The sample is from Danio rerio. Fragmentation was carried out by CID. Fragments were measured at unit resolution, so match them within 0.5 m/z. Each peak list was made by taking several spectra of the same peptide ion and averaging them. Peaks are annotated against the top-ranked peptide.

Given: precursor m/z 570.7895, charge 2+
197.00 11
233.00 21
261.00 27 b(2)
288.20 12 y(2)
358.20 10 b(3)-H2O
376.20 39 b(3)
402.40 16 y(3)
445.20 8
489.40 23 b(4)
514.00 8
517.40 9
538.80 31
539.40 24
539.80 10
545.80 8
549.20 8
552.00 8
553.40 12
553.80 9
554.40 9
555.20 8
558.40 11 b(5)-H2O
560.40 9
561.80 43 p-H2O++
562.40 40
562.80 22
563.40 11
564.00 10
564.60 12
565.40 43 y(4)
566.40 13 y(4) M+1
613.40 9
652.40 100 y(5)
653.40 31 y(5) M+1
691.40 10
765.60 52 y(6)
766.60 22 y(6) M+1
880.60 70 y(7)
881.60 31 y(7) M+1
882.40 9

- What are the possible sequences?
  {"M(ox)LDLSYNIR": "very high"}

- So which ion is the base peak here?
  m/z 652.40 represents y(5), namely the last 5 residues (SYNIR), charge 1+.

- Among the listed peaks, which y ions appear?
  y2, y3, y4, y5, y6 and y7.

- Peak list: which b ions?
  b2, b3 and b4.

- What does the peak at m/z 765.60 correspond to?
  m/z 765.60 is assigned as y(6), that is, the last 6 residues (LSYNIR), charge 1+.